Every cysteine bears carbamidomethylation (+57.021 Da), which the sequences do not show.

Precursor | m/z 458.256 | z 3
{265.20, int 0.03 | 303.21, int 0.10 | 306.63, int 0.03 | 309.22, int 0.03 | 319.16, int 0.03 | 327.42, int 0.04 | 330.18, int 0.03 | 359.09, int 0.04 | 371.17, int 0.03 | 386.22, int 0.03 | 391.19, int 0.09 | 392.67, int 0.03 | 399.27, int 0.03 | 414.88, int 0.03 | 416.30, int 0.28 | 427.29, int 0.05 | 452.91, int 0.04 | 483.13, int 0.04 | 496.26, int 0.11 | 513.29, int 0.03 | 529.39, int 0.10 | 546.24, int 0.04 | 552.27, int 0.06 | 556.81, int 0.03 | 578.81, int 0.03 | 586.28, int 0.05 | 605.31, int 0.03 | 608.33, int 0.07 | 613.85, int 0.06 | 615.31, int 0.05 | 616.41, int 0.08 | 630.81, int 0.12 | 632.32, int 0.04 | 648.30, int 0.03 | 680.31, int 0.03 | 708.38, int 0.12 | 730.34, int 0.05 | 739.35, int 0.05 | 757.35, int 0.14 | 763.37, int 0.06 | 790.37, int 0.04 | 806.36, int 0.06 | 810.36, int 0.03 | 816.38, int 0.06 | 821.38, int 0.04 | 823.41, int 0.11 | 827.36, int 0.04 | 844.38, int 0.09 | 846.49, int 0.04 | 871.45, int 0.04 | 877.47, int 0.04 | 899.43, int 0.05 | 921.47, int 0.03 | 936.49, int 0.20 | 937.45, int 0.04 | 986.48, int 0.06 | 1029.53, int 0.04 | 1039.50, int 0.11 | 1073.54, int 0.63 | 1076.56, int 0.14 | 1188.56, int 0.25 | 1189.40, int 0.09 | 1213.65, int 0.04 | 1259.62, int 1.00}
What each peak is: 265.20 (y4++); 303.21 (y2); 399.27 (y3-NH3); 416.30 (y3); 496.26 (b4-H2O); 529.39 (y4); 556.81 (y9-H2O++); 613.85 (y10-NH3++); 616.41 (y5); 739.35 (b6-H2O); 757.35 (b6); 816.38 (a7); 827.36 (b7-NH3); 844.38 (b7)
ID: ELRDENSLLKR (0.90)
PTMs: none
Molecular formula: C57H101N19O20
Calculated monoisotopic mass: 1371.7470 Da
Share of listed intensity explained: 21%
Bonds covered: 4 of 10
Source protein: DNA-directed RNA polymerase subunit beta' (rpoC, A5FIJ4)
Species: Flavobacterium johnsoniae
Observed mass: 1371.746 Da

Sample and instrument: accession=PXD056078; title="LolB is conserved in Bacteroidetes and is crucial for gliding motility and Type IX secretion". Origin (species): Flavobacterium johnsoniae. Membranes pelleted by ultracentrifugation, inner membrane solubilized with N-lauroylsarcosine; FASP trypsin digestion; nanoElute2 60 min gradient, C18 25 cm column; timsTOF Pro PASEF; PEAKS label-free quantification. Digestion protease: trypsin. Instrument: timsTOF Pro.